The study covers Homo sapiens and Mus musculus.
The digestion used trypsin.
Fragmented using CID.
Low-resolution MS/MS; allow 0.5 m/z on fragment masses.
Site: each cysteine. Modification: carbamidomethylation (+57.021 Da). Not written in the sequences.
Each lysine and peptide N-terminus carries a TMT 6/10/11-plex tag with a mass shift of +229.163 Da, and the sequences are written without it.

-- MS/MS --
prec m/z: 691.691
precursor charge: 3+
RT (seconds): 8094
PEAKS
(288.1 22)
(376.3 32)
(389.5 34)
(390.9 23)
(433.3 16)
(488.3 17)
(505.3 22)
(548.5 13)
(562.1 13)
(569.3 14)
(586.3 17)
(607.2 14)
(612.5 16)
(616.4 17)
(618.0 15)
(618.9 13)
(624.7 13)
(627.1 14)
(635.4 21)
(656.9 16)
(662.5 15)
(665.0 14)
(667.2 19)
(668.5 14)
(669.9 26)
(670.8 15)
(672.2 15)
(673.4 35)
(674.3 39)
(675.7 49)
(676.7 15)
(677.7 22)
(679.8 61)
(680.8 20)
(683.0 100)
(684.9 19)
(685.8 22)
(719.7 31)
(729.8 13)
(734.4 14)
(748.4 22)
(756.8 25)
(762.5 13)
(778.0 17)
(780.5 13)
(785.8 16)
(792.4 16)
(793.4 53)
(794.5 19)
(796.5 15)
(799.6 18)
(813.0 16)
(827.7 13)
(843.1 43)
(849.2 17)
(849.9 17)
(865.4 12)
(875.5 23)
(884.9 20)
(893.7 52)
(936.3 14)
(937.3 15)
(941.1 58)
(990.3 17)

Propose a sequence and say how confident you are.
SGMISGLDFSDVM[Oxidation]VTIR
How sure: secure, 99%

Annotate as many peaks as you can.
941.1 (b16-H2O(2+)), 793.4 (b13(2+)), 893.7 (b15(2+)), 843.1 (b14(2+)), 389.5 (y3), 719.7 (b12(2+) or y13-H2O(2+)), 875.5 (b7), 505.3 (b3), 288.1 (y2), 685.8 (prec-H2O(3+)), 635.4 (y5), 684.9 (y12(2+)), 488.3 (y4), 569.3 (b9(2+)), 734.4 (y6), 762.5 (b6)

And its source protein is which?
Electrogenic aspartate/glutamate antiporter SLC25A12, mitochondrial (Slc25a12, Q8BH59, Mus musculus), residues 174 to 190.

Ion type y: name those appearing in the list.
y2, y3, y4, y5, y6 and y12.